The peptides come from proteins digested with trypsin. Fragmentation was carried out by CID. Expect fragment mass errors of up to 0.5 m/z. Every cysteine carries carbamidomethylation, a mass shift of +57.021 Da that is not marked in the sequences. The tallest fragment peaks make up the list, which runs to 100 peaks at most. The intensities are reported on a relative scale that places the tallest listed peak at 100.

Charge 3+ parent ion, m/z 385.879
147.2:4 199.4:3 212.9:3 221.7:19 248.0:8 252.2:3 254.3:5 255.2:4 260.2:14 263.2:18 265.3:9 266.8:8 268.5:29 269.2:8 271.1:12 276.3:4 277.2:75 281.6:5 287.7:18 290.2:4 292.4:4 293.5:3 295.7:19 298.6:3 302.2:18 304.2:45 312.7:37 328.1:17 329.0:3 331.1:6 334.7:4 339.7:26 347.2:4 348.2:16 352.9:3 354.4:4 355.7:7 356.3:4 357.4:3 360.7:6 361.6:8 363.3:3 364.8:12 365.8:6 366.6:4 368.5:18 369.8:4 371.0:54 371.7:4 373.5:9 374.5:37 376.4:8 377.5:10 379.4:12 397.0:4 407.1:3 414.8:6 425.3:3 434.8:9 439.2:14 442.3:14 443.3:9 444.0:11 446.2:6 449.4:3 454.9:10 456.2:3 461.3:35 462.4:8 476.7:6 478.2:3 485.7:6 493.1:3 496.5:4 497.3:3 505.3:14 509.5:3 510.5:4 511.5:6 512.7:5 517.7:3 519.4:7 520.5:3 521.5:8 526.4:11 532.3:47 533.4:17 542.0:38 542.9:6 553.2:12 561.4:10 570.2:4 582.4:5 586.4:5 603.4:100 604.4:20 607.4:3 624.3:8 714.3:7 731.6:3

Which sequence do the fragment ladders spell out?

Precursor: m/z 385.879; charge: 3+; neutral mass: 1154.615 Da.

y-ion ladder, read starting at the C-terminus, from H2O plus a proton (19.018):
y1 147.2: +128.2 = K/Q
y2 248.0: +100.8 = T
y3 347.2: +99.2 = V
y4 461.3: +114.1 = N
y5 532.3: +71.0 = A
y6 603.4: +71.1 = A
y7 731.6: +128.2 = K/Q
Remaining mass between the last y ion and MH+: 424.0 = residues not identified by this step

b-ion series, N-terminus onward, starting at 1.007 (a proton):
b2 271.1: +270.1 = a gap that may be N + R (this step gives no order)
b3 328.1: +57.0 = G
b4 425.3: +97.2 = P
b5 553.2: +127.9 = K/Q
b6 624.3: +71.1 = A

Partial sequence: (270.1 Da)GP(K/Q)AANVT(K/Q).

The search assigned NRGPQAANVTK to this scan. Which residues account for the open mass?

- NR: calculated 270.144, observed 270.1
The peptide's calculated mass is 1154.616 Da.

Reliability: confident
Peaks accounted for:
147.2  y1
248.0  y2
271.1  b2
277.2  b5^2
302.2  y6^2
312.7  b6^2
328.1  b3
347.2  y3
348.2  b7^2 or y10^3
425.3  b4
454.9  b9^2
461.3  y4
462.4  y4 13C
505.3  b10^2
521.5  y10^2
532.3  y5
533.4  y5 13C
553.2  b5
603.4  y6
604.4  y6 13C
624.3  b6
731.6  y7